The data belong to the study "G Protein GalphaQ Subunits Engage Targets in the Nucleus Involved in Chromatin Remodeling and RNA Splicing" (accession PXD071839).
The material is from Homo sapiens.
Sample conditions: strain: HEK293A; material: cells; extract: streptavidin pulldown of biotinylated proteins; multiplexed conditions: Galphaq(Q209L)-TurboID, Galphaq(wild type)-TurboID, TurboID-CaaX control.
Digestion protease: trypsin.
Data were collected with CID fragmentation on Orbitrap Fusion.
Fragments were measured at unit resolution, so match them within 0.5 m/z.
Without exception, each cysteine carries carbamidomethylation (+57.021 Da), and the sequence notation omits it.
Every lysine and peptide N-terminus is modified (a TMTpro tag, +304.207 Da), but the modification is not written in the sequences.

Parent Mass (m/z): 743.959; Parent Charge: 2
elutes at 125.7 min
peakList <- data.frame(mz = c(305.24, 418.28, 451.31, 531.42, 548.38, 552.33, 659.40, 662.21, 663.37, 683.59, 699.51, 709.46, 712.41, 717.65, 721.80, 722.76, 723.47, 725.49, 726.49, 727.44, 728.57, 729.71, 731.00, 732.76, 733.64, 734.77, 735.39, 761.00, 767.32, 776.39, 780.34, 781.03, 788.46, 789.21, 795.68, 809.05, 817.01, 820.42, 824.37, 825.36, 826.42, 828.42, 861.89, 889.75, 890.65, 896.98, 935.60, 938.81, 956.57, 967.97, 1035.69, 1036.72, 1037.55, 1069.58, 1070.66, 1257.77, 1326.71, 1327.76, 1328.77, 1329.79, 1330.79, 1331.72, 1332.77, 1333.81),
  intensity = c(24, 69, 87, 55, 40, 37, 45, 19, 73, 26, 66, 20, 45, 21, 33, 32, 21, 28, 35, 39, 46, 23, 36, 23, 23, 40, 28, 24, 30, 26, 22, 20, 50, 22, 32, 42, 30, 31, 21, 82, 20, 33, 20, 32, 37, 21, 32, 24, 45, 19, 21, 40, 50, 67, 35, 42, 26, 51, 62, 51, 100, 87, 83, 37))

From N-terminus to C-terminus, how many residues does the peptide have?
The peptide has 7 residues.

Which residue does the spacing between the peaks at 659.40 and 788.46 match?
Gap: 129.06 | Match: glutamate (E) | Residue mass: 129.04

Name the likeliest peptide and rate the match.
1. LIQEFTK (confidence 99%)

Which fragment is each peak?
418.28 b1+, 451.31 y1+, 531.42 b2+, 552.33 y2+, 659.40 b3+, 699.51 y3+, 734.77 precursor-H2O++, 788.46 b4+, 828.42 y4+, 935.60 b5+, 956.57 y5+, 1036.72 b6+, 1069.58 y6+, 1070.66 y6+ 13C

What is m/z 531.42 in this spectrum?
The peak at m/z 531.42 is assigned to b2+, which represents the first 2 residues (LI), charge 1+.